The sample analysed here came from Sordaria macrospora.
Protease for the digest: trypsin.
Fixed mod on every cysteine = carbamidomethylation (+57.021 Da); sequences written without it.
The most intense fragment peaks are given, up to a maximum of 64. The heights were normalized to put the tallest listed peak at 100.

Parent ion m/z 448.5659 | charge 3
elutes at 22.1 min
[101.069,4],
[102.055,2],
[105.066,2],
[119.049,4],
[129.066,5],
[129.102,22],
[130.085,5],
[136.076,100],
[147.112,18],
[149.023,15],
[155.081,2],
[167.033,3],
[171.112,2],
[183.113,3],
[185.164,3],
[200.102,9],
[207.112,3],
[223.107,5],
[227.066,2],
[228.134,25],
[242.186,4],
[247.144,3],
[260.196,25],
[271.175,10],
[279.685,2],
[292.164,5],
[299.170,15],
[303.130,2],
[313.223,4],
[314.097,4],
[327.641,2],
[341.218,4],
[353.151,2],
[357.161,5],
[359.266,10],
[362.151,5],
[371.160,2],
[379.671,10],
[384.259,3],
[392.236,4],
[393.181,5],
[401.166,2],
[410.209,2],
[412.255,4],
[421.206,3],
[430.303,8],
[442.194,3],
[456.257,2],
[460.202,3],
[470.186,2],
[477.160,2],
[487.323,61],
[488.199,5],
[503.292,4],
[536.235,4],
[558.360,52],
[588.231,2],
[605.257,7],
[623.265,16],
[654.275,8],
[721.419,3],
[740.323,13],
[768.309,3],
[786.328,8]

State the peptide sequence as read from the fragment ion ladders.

The uncharged mass of the precursor at m/z 448.5659 (3+) is 1342.676 Da.

With water plus a proton (19.018) as the starting point, the y ladder from the C-terminus reads:
y1 147.112: +128.094 = K
y2 260.196: +113.084 = L/I
y3 359.266: +99.070 = V
y4 430.303: +71.037 = A
y5 487.323: +57.020 = G
y6 558.360: +71.037 = A
y7 721.419: +163.059 = Y
The last y ion falls 622.26 short of MH+, which corresponds to an unresolved gap

Here is the b series, read from the N-terminus and starting from a proton (1.007):
b2 292.164: +291.157 = tentatively K + Y, order unknown
b3 421.206: +129.042 = E
b4 536.235: +115.029 = D
b5 623.265: +87.030 = S
b6 786.328: +163.063 = Y

Sequence with mass gaps: [291.157 Da]EDSYAGAVLK. I and L are not distinguished.

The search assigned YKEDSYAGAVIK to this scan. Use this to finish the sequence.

- YK: calculated 291.158, observed 291.157
Total: 1342.677 Da calculated, 1342.676 Da from the precursor.

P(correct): 99%
Ions assigned: 136.076 -> Imm-Y; 487.323 -> y5; 558.360 -> y6; 260.196 -> y2; 228.134 -> internal GAV; 129.102 -> y1-H2O; 147.112 -> y1; 623.265 -> b5; 299.170 -> internal AGAV; 359.266 -> y3; 200.102 -> internal AGA; 430.303 -> y4; 786.328 -> b6; 605.257 -> b5-H2O; 129.066 -> internal AG; 130.085 -> y1-NH3; 292.164 -> b2; 341.218 -> internal GAVI; 242.186 -> y2-H2O; 101.069 -> internal AG-CO; 536.235 -> b4; 421.206 -> b3; 460.202 -> internal KEDS; 768.309 -> b6-H2O; 721.419 -> y7; 102.055 -> Imm-E; 171.112 -> internal AV; 279.685 -> y6(2+); 303.130 -> b5-H2O(2+)